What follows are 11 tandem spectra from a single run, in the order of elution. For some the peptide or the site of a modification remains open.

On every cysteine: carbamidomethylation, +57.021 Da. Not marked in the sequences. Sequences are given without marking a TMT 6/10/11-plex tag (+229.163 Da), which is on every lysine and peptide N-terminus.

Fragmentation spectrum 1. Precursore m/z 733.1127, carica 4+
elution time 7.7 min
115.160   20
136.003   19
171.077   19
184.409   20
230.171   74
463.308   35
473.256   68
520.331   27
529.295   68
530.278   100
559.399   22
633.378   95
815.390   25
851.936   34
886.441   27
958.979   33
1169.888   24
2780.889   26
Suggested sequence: GANGPMGAQGASGESGRP(+15.99)GEP(+15.99)GLP(+15.99)GSK 30%
Ion assignments: 230.171 = tag ion, 463.308 = y(2), 520.331 = y(3), 529.295 = b(4), 633.378 = y(4), 886.441 = y(16)-NH3++, 958.979 = y(18)++

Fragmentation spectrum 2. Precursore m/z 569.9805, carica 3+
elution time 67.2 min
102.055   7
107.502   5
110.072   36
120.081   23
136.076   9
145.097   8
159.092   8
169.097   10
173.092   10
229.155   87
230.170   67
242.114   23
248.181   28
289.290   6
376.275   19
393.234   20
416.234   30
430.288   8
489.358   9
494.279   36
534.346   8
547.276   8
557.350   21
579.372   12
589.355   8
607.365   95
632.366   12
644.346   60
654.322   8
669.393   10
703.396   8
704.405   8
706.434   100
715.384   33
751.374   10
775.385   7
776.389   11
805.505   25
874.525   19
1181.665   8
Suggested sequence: YTIVVSATASDAAPL 90%
Elemental formula: C74[13C]4H127N16[15N]O25
Protein's organism: Danio rerio
Ion assignments: 136.076 = imm(Y), 145.097 = internal-AT-CO, 169.097 = internal-AP, 173.092 = internal-AT, 229.155 = y(2), 230.170 = tag ion, 393.234 = b(1), 494.279 = b(2), 579.372 = a(3), 589.355 = b(3)-H2O, 607.365 = b(3), 706.434 = b(4), 805.505 = b(5), 874.525 = b(6)-H2O

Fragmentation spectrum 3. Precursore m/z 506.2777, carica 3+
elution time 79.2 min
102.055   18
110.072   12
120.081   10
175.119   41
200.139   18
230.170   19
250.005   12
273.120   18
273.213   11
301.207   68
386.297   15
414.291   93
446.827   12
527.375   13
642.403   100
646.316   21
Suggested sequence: ALIDEVENLDR with an M+1 precursor 99%
Elemental formula: C62[13C]4H111N16[15N]O23
Protein's organism: Danio rerio
Ion assignments: 102.055 = imm(E), 175.119 = y(1), 230.170 = tag ion, 273.120 = y(2)-NH3, 273.213 = a(1), 301.207 = b(1), 386.297 = a(2), 414.291 = b(2), 527.375 = b(3), 642.403 = b(4), 646.316 = y(5)

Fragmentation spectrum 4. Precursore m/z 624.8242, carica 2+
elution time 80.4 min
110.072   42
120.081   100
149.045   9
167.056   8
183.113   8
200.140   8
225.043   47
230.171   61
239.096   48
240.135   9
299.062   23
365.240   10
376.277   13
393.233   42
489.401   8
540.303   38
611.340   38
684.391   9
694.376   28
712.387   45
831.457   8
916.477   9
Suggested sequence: YFATFGNLS 99%
Elemental formula: C57[13C]4H86N11[15N]O16
Ion assignments: 120.081 = imm(F), 230.171 = tag ion, 365.240 = a(1), 393.233 = b(1), 540.303 = b(2), 611.340 = b(3), 684.391 = a(4), 694.376 = b(4)-H2O, 712.387 = b(4), 916.477 = b(6)

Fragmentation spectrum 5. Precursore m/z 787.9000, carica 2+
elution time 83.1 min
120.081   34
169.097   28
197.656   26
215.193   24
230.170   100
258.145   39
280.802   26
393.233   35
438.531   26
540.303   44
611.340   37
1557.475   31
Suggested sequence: YFATFGNLSSPAA 80%
Ion assignments: 120.081 = imm(F), 169.097 = internal-PA, 230.170 = tag ion, 258.145 = y(3), 393.233 = b(1), 540.303 = b(2), 611.340 = b(3)

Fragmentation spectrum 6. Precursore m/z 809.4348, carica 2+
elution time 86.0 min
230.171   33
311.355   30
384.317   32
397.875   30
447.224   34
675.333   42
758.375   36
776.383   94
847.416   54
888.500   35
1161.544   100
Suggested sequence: GCIDTAQADIVLL 90%
Elemental formula: C67[13C]4H121N16[15N]O23S
Protein's organism: Danio rerio
Ion assignments: 230.171 = tag ion, 447.224 = b(2), 675.333 = b(4), 758.375 = b(5)-H2O, 776.383 = b(5), 847.416 = b(6), 1161.544 = b(9)

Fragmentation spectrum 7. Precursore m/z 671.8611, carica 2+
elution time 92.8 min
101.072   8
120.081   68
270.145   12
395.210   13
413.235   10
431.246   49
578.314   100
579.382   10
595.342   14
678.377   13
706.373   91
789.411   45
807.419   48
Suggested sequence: GGSFQTVSALF 85%
Elemental formula: C59[13C]4H96N13[15N]O18
Ion assignments: 101.072 = imm(Q), 120.081 = imm(F), 413.235 = b(3)-H2O, 431.246 = b(3), 578.314 = b(4), 678.377 = a(5), 706.373 = b(5), 789.411 = b(6)-H2O, 807.419 = b(6)

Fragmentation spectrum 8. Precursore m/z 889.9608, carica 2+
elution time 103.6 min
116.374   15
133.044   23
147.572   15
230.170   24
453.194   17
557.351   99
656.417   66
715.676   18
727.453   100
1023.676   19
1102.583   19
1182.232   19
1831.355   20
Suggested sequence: VLDVACGTGVDSIML 90%
Elemental formula: C73[13C]4H132N17[15N]O25S2
Protein's organism: Danio rerio
Ion assignments: 133.044 = imm(C(cam)), 230.170 = tag ion, 557.351 = b(3), 656.417 = b(4), 727.453 = b(5), 1102.583 = b(9)

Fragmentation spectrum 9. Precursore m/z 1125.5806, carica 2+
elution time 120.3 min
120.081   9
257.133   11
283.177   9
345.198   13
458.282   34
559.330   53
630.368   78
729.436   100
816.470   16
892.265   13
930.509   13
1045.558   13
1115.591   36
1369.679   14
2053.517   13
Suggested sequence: DITAVSNNAGVDNFGLGMLL 90%
Elemental formula: C95[13C]4H161N24[15N]O32S
Protein's organism: Danio rerio
Ion assignments: 120.081 = imm(F), 345.198 = b(1), 458.282 = b(2), 559.330 = b(3), 630.368 = b(4), 729.436 = b(5), 816.470 = b(6), 930.509 = b(7), 1115.591 = b(9), 1369.679 = b(12)-NH3

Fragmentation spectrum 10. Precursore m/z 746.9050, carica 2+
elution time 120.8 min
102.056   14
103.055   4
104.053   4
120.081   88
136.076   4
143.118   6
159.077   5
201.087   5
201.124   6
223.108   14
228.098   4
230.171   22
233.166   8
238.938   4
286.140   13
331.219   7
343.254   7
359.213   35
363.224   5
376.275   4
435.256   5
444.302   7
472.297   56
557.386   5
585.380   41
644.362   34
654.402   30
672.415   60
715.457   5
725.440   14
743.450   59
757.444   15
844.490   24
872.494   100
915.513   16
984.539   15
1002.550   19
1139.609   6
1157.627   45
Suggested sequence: ELLSAELGDIFG 99%
Elemental formula: C65[13C]4H110N13[15N]O22
Protein's organism: Danio rerio
Ion assignments: 102.056 = imm(E), 120.081 = imm(F), 159.077 = internal-SA, 201.087 = internal-AE, 201.124 = internal-LS, 223.108 = y(2), 230.171 = tag ion, 286.140 = internal-LGD, 331.219 = a(1), 359.213 = b(1), 444.302 = a(2), 472.297 = b(2), 557.386 = a(3), 585.380 = b(3), 654.402 = b(4)-H2O, 672.415 = b(4), 715.457 = a(5), 725.440 = b(5)-H2O, 743.450 = b(5), 872.494 = b(6), 1139.609 = b(9)-H2O, 1157.627 = b(9)

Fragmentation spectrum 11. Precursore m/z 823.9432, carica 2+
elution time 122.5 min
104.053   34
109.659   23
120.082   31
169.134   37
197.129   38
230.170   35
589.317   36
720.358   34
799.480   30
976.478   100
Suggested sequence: FPDMAANVIPVLM 65%
Ion assignments: 104.053 = imm(M), 120.082 = imm(F), 169.134 = internal-PV-CO, 197.129 = internal-PV, 230.170 = tag ion, 589.317 = b(3), 720.358 = b(4), 976.478 = b(7)

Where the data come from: Sample source (organism): Danio rerio. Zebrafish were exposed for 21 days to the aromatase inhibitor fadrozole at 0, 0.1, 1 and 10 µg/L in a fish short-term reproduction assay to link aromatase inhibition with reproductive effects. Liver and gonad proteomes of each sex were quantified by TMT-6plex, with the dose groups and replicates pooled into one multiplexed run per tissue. Sample details: material: liver; time: 21 days exposure. enzyme=trypsin. Data acquired on Q Exactive.